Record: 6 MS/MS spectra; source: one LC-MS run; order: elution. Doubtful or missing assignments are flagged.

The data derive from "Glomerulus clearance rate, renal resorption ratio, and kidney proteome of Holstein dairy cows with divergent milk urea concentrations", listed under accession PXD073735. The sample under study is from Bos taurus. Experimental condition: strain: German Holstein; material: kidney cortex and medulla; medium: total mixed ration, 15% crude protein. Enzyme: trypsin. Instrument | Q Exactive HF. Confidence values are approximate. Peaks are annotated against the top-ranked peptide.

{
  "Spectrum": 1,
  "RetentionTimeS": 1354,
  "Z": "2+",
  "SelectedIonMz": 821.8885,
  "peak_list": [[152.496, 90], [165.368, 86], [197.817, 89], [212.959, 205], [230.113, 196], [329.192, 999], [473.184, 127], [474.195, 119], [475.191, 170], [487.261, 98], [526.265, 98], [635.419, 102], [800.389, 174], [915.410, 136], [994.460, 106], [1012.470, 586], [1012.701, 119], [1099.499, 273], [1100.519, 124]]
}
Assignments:
1012.470: y11
1099.499: y12
230.113: b2
800.389: y9
915.410: y10
994.460: y11-H2O
526.265: b6-H2O
Best match: TQGSGLSPN[Deamidated]GAGEGQGPK (high)

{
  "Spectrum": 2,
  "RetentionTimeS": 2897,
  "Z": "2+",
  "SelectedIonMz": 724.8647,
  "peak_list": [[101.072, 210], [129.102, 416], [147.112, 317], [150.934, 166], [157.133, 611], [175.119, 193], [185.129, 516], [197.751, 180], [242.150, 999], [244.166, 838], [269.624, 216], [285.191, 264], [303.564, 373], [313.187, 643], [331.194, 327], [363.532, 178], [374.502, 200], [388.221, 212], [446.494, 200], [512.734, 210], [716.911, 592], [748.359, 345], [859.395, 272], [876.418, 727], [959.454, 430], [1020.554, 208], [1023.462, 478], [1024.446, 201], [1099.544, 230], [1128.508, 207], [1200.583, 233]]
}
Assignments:
242.150: b3
244.166: y2
876.418: y8
313.187: b4
157.133: a2
185.129: b2
1023.462: y9
959.454: y9-CH4SO
129.102: y1-H2O
748.359: y7
331.194: y3
147.112: y1
859.395: y8-NH3
285.191: a4
388.221: y4
101.072: immonium Q
Best match: ALGALM[Oxidation]QAW[Dioxidation]AGSPK (high)

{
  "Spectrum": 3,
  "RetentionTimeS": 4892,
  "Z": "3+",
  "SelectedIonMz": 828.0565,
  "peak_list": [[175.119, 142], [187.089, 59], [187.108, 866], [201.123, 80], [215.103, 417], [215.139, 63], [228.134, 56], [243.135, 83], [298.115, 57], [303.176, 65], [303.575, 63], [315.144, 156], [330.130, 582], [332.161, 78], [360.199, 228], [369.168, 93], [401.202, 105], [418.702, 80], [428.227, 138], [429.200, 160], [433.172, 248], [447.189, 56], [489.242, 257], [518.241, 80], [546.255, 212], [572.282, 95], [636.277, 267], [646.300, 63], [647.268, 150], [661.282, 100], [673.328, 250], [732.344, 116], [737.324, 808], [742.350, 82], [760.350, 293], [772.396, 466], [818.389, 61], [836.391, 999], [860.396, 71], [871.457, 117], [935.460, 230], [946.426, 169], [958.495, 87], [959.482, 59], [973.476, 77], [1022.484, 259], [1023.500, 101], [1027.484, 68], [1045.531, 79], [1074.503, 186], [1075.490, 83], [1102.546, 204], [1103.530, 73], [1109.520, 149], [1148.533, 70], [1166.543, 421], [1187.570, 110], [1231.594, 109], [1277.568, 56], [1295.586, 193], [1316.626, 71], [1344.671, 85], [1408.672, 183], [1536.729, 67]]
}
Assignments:
836.391: y7
187.108: a2
737.324: y6
330.130: b3
772.396: y7-CH4SO
1166.543: y11
215.103: b2
760.350: b6
636.277: y5
1022.484: y9
489.242: y4
673.328: y6-CH4SO
433.172: int. DVW[Dioxidation]
935.460: y8
360.199: y3
546.255: y10-H2O²⁺
1102.546: y11-CH4SO
1295.586: y12
1408.672: y13
946.426: b7
429.200: b4
315.144: int. WQ
647.268: b5
1109.520: y10
175.119: y1
428.227: int. LWQ
871.457: y8-CH4SO
1187.570: b9
1231.594: y12-CH4SO
401.202: a4
572.282: y5-CH4SO
369.168: y6²⁺
958.495: y9-CH4SO
1344.671: y13-CH4SO
243.135: int. LE
201.123: int. VT
418.702: y7²⁺
518.241: int. W[Dioxidation]LW
1045.531: y10-CH4SO
332.161: int. W[Dioxidation]L
1316.626: b10
1148.533: y11-H2O
1027.484: y17²⁺
1536.729: y14
303.176: y2
215.139: int. LE-CO
646.300: int. W[Dioxidation]LWQ
818.389: y7-H2O
1277.568: y12-H2O
Best match: DVDVW[Dioxidation]LWQLEGSSVVTM[Oxidation]EGQR (high)

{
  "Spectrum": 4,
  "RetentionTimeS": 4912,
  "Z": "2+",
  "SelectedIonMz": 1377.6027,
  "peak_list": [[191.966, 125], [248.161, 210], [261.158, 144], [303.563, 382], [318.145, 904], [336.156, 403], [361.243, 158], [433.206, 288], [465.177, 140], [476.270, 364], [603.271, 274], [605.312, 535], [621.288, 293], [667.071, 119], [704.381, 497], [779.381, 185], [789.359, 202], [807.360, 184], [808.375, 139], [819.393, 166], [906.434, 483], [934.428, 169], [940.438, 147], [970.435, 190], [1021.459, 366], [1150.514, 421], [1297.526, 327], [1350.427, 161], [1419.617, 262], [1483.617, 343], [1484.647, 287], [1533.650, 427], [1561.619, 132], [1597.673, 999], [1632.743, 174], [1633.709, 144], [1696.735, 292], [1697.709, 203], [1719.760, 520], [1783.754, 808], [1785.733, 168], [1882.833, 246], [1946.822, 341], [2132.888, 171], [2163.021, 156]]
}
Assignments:
1597.673: y13
318.145: b3-H2O
1783.754: y15
605.312: y5
1719.760: y15-CH4SO
704.381: y6
906.434: y8
1150.514: y10
336.156: b3
1021.459: y9
476.270: y4
1483.617: y12
1946.822: y16
1297.526: y11
621.288: b6
1696.735: y14
433.206: int. FLGD
603.271: b6-H2O
1419.617: y12-CH4SO
1882.833: y16-CH4SO
248.161: y2
789.359: b7-H2O
970.435: b8
807.360: b7
1632.743: y14-CH4SO
2132.888: y17
819.393: y7
361.243: y3
261.158: int. FL
465.177: int. DWY
Best match: STFLGDWYSVNWM[Oxidation]EDSDVEDLTK picked at isotope +1 (high)

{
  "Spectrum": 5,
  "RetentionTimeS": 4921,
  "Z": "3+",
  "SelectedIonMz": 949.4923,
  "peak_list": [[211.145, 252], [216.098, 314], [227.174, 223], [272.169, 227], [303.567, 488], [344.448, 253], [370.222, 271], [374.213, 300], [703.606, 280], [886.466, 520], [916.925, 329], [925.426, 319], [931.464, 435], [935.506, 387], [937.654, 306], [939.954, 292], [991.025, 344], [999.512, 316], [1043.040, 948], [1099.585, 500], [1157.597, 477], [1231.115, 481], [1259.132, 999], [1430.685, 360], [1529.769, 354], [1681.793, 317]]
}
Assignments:
1259.132: y21²⁺
1043.040: y17²⁺
1099.585: y18²⁺
931.464: y7
935.506: y15²⁺
1430.685: y11
1529.769: y12
991.025: y16-NH3²⁺
999.512: y16²⁺
216.098: int. SQ
Best match: ISQGFDISQVLQVQEELEKLEQER picked at isotope +1 (high)

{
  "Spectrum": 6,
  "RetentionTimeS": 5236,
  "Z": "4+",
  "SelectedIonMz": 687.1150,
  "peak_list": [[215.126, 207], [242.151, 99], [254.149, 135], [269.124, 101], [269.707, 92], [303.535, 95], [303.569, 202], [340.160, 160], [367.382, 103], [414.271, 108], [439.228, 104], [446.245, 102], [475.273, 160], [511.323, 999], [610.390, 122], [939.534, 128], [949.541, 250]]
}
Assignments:
511.323: y5
949.541: y10
475.273: y10²⁺
340.160: int. APGN
254.149: b3-H2O
610.390: y6
414.271: y4
439.228: int. PGNAV
269.124: int. PGN
242.151: int. LQ
Best match: GTLQQFVDNFFQSVLAPGNAVPPAVK picked at isotope +1 (low)